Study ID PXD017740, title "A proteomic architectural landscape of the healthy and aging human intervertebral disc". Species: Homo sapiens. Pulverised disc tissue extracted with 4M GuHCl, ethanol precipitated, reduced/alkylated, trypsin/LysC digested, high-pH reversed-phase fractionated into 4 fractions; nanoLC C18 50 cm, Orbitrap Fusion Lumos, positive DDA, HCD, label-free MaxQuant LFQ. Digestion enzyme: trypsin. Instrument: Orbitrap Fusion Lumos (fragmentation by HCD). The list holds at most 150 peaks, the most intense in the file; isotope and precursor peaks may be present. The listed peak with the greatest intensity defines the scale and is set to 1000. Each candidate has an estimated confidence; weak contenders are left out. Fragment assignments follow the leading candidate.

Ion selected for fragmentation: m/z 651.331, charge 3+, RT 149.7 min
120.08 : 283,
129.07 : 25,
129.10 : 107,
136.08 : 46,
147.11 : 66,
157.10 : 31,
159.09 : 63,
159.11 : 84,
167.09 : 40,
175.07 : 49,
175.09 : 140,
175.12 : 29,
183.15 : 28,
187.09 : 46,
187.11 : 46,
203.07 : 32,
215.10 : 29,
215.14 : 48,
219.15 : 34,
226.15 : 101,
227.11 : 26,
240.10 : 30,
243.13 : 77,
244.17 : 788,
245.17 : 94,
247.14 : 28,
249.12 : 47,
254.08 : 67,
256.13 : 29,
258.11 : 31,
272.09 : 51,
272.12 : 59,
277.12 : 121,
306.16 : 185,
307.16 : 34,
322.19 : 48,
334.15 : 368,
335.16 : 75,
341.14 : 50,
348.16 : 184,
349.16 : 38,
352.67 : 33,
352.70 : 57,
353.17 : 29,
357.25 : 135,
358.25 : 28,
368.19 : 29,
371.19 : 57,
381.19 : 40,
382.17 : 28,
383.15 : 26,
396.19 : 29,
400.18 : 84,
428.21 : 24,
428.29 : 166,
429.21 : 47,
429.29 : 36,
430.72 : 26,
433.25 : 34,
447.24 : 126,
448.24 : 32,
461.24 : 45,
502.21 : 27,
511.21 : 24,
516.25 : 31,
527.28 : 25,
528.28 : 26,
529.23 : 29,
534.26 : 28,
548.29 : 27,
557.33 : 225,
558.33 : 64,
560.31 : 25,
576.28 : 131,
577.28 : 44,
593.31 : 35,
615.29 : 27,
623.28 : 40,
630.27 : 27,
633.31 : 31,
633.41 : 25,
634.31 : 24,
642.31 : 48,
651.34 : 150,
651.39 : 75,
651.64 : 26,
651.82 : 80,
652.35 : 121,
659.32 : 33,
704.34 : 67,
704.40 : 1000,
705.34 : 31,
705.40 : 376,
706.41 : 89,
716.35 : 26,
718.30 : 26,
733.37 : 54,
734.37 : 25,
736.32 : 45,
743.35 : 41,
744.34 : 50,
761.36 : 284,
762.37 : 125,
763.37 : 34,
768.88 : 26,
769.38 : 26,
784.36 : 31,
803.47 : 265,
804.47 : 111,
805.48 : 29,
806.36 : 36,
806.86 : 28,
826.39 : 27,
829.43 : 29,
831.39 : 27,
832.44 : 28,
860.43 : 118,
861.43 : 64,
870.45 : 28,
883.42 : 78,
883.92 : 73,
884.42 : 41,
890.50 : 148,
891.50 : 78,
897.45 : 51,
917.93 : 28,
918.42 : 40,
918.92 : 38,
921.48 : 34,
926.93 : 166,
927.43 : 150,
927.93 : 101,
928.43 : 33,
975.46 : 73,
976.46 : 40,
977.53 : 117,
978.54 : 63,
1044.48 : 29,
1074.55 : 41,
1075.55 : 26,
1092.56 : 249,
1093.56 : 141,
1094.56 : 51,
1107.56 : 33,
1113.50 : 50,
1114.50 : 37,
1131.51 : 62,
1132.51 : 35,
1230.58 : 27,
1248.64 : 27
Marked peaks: [(147.11, "y1"), (244.17, "y2"), (357.25, "y3"), (428.29, "y4"), (557.33, "y5"), (704.40, "y6"), (352.70, "y6²⁺"), (803.47, "y7"), (890.50, "y8"), (977.53, "y9"), (1092.56, "y10"), (1248.64, "y12"), (334.15, "b2"), (447.24, "b3"), (576.28, "b4"), (704.34, "b5"), (761.36, "b6"), (860.43, "b7"), (975.46, "b8"), (129.10, "y1-H2O"), (226.15, "y2-H2O"), (1074.55, "y10-H2O"), (743.35, "b6-H2O"), (744.34, "b6-NH3"), (1044.48, "b9-H2O"), (1131.51, "b10-H2O"), (1230.58, "b11-H2O"), (306.16, "a2"), (548.29, "a4"), (733.37, "a6"), (157.10, "internal GV"), (159.11, "internal SV-CO"), (175.07, "internal SS"), (187.11, "internal SV"), (203.07, "internal DS"), (215.10, "internal VD"), (215.14, "internal LE-CO"), (219.15, "internal VF-CO"), (240.10, "internal EQ-H2O"), (243.13, "internal LE"), (247.14, "internal VF"), (249.12, "internal FE-CO"), (258.11, "internal EQ"), (272.12, "internal GVD"), (277.12, "internal FE"), (348.16, "internal FEA"), (371.19, "internal LEQ"), (400.18, "internal QGVD"), (428.21, "internal LEQG"), (429.21, "internal WLE"), (461.24, "internal FEAL"), (120.08, "imm. F"), (159.09, "imm. W"), (245.17, "y2 13C"), (307.16, "a2 13C"), (335.16, "b2 13C"), (349.16, "internal FEA 13C"), (358.25, "y3 13C"), (429.29, "y4 13C"), (448.24, "b3 13C"), (558.33, "y5 13C"), (577.28, "b4 13C"), (705.34, "b5 13C"), (705.40, "y6 13C"), (706.41, "y6 13C2"), (734.37, "a6 13C"), (762.37, "b6 13C"), (763.37, "b6 13C2"), (804.47, "y7 13C"), (805.48, "y7 13C2"), (861.43, "b7 13C"), (891.50, "y8 13C"), (976.46, "b8 13C"), (978.54, "y9 13C"), (1075.55, "y10-H2O 13C"), (1093.56, "y10 13C"), (1094.56, "y10 13C2"), (1132.51, "b10-H2O 13C")]
Match: FWLEQGVDSSVFEALPK [99%]
Matched intensity: 73% | Backbone bonds with an ion: 15 of 16 | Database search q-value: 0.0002 | Protein's organism: Homo sapiens | Precursor neutral mass: 1950.971 Da | Order not shown by the fragments: F1-W2